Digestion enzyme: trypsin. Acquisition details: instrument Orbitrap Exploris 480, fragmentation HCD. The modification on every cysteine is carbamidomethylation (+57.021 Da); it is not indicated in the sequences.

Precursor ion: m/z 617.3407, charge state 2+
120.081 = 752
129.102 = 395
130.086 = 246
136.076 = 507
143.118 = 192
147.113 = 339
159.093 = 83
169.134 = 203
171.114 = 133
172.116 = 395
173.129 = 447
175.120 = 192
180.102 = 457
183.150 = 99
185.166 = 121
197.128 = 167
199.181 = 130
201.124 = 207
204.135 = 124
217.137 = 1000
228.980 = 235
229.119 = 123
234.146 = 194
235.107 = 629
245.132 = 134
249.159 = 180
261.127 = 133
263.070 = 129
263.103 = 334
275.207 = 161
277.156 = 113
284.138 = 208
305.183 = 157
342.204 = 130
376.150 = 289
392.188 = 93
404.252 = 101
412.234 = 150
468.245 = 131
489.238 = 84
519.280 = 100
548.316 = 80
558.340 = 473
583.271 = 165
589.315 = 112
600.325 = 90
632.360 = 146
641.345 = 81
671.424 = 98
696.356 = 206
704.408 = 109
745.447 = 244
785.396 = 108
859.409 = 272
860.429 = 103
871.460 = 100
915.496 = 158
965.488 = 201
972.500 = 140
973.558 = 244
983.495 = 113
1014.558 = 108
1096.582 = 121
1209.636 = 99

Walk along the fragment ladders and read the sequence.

A precursor at m/z 617.3407 with charge 2+ means a neutral mass of 1232.667 Da.

y fragments, read from the C-terminus, starting with one water and one proton (19.018):
y1 147.113: +128.095 = K
y2 234.146: +87.033 = S
y4 404.252: +170.106 = tentatively A + V, or G + L/I, order unknown
y5 519.280: +115.028 = D
y6 632.360: +113.080 = L/I
y7 745.447: +113.087 = L/I
y9 973.558: +228.111 = tentatively D + L/I, or E + V, or M + P, order unknown
MH+ - last y ion: 260.12 = tentatively L/I + M(+15.99), or P + Y, order unknown

The b series goes from the N-terminus, and its starting value is a proton (1.007):
b2 261.127: +260.120 = tentatively L/I + M(+15.99), or P + Y, order unknown
b3 376.150: +115.023 = D
b4 489.238: +113.088 = L/I

So far the sequence reads (260.120 Da)DLLLD(170.106 Da)SK, with masses in place of the unread parts. Mass does not tell L from I, so L stands for either.

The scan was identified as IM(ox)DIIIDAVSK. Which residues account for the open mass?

IM(ox) weighs 260.119, for the gap of 260.120.
AV weighs 170.106, for the gap of 170.106.
Whole peptide: calculated 1232.669 Da, measured 1232.667.

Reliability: 0.98
What each peak is: 129.10: y1-H2O, 130.09: y1-NH3, 147.11: y1, 197.13: b2-CH4SO, 234.15: y2, 261.13: b2, 376.15: b3, 404.25: y4, 489.24: b4, 519.28: y5, 632.36: y6, 745.45: y7, 973.56: y9